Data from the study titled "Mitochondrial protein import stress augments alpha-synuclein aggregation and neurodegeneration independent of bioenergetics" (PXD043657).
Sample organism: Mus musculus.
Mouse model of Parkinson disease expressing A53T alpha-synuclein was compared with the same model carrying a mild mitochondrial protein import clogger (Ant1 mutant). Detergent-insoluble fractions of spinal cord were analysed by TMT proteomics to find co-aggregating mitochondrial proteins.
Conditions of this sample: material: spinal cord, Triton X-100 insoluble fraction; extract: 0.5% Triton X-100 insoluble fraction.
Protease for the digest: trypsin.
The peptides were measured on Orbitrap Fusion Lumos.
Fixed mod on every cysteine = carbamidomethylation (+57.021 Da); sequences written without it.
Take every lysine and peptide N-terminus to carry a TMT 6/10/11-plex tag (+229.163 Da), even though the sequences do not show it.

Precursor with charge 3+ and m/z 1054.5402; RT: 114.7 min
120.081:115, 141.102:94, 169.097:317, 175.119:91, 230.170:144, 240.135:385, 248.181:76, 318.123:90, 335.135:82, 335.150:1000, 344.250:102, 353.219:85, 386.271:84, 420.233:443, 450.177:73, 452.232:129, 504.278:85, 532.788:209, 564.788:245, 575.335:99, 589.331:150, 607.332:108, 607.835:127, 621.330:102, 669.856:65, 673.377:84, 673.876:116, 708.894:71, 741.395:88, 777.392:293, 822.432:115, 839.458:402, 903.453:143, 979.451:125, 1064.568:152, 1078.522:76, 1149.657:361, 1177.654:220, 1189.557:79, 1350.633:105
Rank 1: RM[+15.9949]PGTDAPGIPAALAFGSQVSDTLLDCR
Reliability: highly likely, 90%
Modifications: oxidation on M2 | Formula: C132[13C]4H222N37[15N]O44S2 | Precursor error: +4.4 ppm | Bond coverage: 12 of 27 | Protein: Dynactin subunit 1 (Dctn1, O08788) | Protein positions: 804-831 | Taxon: Mus musculus | Neutral mass: 3160.599 Da
Fragment ions:
mz,ion
120.081,immonium F
141.102,AP-CO internal
169.097,AP internal
175.119,y1
230.170,tag ion
240.135,PAA internal
318.123,y2-NH3
335.150,y2
353.219,IPAA internal
386.271,b1
450.177,y3
452.232,b6 2+
564.788,b9 2+
621.330,b10 2+
669.856,b11 2+
777.392,y6
839.458,b6-CH4SO
903.453,b6
979.451,y8
1064.568,b9-CH4SO
1078.522,y9
1177.654,b10-CH4SO
1189.557,y10-NH3
1350.633,y12